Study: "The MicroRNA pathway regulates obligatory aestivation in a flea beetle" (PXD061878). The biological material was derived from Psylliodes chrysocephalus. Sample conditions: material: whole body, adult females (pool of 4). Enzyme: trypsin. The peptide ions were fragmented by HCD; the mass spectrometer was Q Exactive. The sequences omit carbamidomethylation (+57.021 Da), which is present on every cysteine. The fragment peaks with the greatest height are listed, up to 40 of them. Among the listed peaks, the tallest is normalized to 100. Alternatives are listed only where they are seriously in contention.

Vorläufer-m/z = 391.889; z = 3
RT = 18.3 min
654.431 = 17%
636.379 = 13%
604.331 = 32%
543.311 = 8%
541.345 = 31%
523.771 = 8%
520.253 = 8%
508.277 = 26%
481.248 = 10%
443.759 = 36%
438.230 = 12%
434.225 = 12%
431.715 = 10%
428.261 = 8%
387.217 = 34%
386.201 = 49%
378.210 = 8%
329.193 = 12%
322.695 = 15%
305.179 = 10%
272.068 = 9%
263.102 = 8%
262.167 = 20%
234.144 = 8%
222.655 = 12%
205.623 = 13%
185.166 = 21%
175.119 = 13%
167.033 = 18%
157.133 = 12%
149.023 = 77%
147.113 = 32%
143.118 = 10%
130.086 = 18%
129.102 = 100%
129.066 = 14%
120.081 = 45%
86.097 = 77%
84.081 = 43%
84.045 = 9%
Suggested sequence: EKTPIGLEASK isolated at M+1 [0.90]
Modifications: none
Molecular formula: C51H89N13O18
Theoretical neutral mass: 1171.6449 Da
Intensity explained: 39%
Cleavages seen: 5 of 10
Measured neutral mass: 1172.645 Da (M+1 peak)
Residues the ladder does not order: E1-I5, G6-L7
Explained peaks:
* 129.102 = y1-H2O
* 86.097 = immonium L/I
* 84.081 = immonium K-NH3
* 147.113 = y1
* 604.331 = y6
* 130.086 = y1-NH3
* 434.225 = y4
* 438.230 = b4-H2O
* 305.179 = y3
* 84.045 = immonium E-H2O
* 234.144 = y2